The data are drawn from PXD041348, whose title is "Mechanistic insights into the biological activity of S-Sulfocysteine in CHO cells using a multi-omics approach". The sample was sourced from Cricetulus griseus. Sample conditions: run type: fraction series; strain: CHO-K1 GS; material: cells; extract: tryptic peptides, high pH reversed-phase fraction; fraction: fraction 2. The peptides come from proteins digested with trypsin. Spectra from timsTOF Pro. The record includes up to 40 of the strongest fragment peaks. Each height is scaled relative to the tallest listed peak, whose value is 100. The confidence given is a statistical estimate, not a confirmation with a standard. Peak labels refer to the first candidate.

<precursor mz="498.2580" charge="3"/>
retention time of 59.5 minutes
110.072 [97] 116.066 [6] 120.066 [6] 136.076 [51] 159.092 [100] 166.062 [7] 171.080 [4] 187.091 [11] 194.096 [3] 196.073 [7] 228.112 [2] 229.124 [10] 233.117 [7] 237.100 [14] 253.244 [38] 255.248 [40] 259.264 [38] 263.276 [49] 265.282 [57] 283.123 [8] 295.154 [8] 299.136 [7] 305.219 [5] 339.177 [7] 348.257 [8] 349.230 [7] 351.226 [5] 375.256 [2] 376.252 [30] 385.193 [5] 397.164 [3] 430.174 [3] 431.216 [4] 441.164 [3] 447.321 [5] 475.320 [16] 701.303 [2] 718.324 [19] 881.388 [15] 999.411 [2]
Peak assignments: {"718.324": "y6", "881.388": "y7 +Y", "376.252": "b1 +(+304.21)-A", "475.320": "b2 +V", "701.303": "y6-NH3", "348.257": "a1", "447.321": "a2", "430.174": "int. WEN", "110.072": "immonium H", "136.076": "immonium Y", "159.092": "immonium W"}
Possible peptides:
1. (+304.21)-AVHYGGWENR - 0.45